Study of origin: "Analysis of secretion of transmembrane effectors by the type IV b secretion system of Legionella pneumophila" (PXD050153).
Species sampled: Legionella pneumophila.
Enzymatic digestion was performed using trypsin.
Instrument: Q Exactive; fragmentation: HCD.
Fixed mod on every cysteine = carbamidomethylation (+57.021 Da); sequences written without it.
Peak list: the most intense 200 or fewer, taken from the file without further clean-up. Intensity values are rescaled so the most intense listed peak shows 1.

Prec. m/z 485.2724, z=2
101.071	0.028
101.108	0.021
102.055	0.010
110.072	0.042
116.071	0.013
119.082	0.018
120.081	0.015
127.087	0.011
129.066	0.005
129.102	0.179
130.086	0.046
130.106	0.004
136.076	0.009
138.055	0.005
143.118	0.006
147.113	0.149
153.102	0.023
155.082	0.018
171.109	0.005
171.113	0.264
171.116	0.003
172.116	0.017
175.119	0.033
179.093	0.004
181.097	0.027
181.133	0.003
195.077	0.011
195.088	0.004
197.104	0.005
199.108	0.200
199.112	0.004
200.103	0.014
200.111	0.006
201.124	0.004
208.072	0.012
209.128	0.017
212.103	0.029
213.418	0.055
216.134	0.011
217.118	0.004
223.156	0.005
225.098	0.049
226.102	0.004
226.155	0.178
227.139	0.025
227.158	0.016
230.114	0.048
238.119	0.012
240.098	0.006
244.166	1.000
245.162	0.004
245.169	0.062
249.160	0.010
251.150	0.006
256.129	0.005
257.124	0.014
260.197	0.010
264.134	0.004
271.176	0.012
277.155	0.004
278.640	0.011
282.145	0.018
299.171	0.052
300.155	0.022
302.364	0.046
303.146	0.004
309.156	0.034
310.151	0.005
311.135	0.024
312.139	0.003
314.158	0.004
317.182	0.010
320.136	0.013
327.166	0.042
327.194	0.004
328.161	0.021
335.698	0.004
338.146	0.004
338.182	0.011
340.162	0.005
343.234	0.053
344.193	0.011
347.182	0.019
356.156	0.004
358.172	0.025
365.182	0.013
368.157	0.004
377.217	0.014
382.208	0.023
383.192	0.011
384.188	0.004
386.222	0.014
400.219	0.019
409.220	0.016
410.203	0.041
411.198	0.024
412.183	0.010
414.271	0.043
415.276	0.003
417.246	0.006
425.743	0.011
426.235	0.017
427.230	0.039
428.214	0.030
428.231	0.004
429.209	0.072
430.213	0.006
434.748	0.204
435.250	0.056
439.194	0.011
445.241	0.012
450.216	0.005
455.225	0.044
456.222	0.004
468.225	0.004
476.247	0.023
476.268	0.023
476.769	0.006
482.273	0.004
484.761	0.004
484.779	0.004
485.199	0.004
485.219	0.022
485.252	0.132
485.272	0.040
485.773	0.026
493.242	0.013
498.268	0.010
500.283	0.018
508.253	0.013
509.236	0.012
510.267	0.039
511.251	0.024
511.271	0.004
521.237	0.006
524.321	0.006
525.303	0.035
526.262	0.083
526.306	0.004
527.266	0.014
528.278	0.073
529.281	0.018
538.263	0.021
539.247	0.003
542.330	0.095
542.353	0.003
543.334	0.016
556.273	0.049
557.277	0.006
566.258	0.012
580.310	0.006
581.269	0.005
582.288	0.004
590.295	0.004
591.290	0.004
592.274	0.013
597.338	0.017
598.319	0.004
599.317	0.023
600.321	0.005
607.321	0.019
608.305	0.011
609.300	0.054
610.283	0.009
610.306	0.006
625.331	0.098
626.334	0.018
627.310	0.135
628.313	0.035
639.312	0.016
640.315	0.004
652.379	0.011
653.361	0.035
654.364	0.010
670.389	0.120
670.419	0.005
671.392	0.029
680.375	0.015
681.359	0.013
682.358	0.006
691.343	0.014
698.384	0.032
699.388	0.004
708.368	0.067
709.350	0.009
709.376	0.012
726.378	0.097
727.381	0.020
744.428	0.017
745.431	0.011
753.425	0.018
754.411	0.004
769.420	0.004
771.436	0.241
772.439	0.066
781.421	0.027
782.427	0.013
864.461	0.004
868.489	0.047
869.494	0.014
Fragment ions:
244.166  y2
171.113  a2
771.436  y7
434.748  y8^2
199.108  b2
129.102  y1-18
226.155  y2-18
147.113  y1
627.310  b6
670.389  y6
625.331  internal-PTQQAV
726.378  b7
542.330  y5
526.262  internal-PTQQA
528.278  a5
429.209  internal-TQQA
708.368  b7-18
772.439  y7+i
245.169  y2+i
435.250  y8^2+i
609.300  b6-18
343.234  y3
299.171  internal-QAV
556.273  b5
230.114  internal-TQ
868.489  y8
130.086  y1-17
455.225  internal-PTQQ
414.271  y4
327.166  internal-PTQ
410.203  b4-18
485.272  p^2
427.230  internal-QQAV
653.361  y6-17
628.313  b6+i
525.303  y5-17
309.156  internal-PTQ-18
698.384  a7
428.214  b4
212.103  internal-TQ-18
671.392  y6+i
101.071  Imm-Q
181.097  b2-18
485.773  p^2+i
227.139  y2-17
358.172  internal-TQQ
599.317  a6
476.268  p-18^2
300.155  b3
101.108  Imm-K
538.263  b5-18
328.161  internal-QQA
727.381  b7+i
400.219  a4
753.425  y7-18
626.334  internal-PTQQAV+i
529.281  a5+i
282.145  b3-18
426.235  y8-17^2
172.116  a2+i
227.158  y2-18+i
543.334  y5+i
377.217  y7-18^2
386.222  y7^2
200.103  internal-QA
527.266  internal-PTQQA+i
869.494  y8+i
257.124  internal-QQ
709.376  b7-18+i
425.743  y8-18^2
654.364  y6-17+i
709.350  b7-17
610.283  b6-17
557.277  b5+i
200.111  b2+i
476.769  p-18^2+i
430.213  internal-TQQA+i
610.306  b6-18+i
340.162  internal-TQQ-18
600.321  a6+i
526.306  y5-17+i
335.698  y6^2
699.388  a7+i
130.106  y1-18+i
754.411  y7-17
428.231  internal-QQAV+i
415.276  y4+i
539.247  b5-17
Best hit: TPTQQAVPK
How sure: almost certain
Close rivals: none
Modifications: none; Molecular formula: C42H72N12O14; Precursor error: +1.2 ppm; Bond coverage: 8 of 8; Precursor neutral mass: 968.530 Da; Residues whose order the peaks leave open: none